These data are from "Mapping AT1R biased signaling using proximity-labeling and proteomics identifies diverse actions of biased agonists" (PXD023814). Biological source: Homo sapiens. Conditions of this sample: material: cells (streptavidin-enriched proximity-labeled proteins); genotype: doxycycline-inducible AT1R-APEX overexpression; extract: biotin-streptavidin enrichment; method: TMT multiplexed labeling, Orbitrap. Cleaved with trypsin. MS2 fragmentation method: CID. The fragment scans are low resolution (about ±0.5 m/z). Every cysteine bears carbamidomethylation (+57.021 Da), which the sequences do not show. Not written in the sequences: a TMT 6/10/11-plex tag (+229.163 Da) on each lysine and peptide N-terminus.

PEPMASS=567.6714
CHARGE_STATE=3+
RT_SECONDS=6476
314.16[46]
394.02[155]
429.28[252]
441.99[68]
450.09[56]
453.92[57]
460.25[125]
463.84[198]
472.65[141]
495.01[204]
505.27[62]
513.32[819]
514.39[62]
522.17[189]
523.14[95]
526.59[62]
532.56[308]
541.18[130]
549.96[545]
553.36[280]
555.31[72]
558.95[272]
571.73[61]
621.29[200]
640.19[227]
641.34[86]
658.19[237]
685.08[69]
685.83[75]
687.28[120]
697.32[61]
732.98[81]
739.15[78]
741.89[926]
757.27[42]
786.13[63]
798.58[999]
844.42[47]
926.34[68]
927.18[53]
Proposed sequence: LNTEVASVVVQLLS
Chance of being right: 99%
Formula: C73[13C]4H134N17[15N]O24
Monoisotopic mass: 1699.9923 Da
Explained intensity: 66%
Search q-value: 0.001
Protein: Insulin receptor substrate 4 (IRS4, O14654)
Species: Homo sapiens
Ion assignments: 460.25 -> y4 | 658.19 -> y6 | 757.27 -> y7 | 844.42 -> y8 | 687.28 -> b4 | 786.13 -> b5 | 472.65 -> b7^2 | 522.17 -> b8^2 | 571.73 -> b9^2 | 621.29 -> b10^2 | 741.89 -> b12^2 | 798.58 -> b13^2 | 314.16 -> y3-H2O | 640.19 -> y6-H2O | 926.34 -> b7-H2O | 463.84 -> b7-H2O^2 | 513.32 -> b8-H2O^2 | 732.98 -> b12-H2O^2 | 429.28 -> a2 or b6^2 | 541.18 -> b3-NH3 or y5-H2O | 641.34 -> y6-H2O isotope